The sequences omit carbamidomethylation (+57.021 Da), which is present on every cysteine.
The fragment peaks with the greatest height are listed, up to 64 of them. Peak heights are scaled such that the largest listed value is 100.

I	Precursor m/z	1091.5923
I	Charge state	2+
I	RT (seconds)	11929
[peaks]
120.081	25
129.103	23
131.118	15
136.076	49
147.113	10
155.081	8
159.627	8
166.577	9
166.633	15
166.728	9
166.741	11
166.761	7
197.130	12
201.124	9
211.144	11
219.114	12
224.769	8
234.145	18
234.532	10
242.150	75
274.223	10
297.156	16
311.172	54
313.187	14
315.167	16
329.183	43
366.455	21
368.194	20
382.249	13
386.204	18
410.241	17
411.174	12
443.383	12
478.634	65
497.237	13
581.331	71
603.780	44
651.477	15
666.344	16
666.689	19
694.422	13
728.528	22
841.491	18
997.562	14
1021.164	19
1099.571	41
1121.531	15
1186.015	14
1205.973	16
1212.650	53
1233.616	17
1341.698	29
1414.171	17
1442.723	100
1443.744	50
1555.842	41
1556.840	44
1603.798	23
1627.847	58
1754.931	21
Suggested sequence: LQSVQALTEIQ[+0.9840]EFISFISK, high
Monoisotopic mass: 2181.1569 Da | Precursor mass error: +6.0 ppm | Cleavages seen: 13 of 18 | From protein: DNA-dependent protein kinase catalytic subunit (PRKDC, P78527) | Position in protein: 3129-3147 | Protein's organism: Homo sapiens
What each peak is:
120.081 imm(F)
129.103 y1-H2O
147.113 y1
201.124 int IS
234.145 y2
242.150 b2
297.156 int QSV-H2O
311.172 b3-H2O
313.187 int QAL
315.167 int QSV
329.183 b3
386.204 int SVQA
410.241 b4-H2O
581.331 y5
694.422 y6
841.491 b8
1099.571 y9
1212.650 b11
1341.698 b12
1442.723 y12
1555.842 y13
1556.840 y13 isotope
1754.931 y15

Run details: The sample was prepared from Homo sapiens. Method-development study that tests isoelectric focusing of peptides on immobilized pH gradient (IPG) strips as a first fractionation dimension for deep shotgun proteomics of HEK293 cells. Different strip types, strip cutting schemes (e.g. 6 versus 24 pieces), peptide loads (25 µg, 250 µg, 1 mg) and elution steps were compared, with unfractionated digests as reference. The sample: run type: fraction series; strain: HEK293; material: cells; dose: 25 µg peptide; fraction: 02. Digestion was done with trypsin. The fragments were produced by HCD.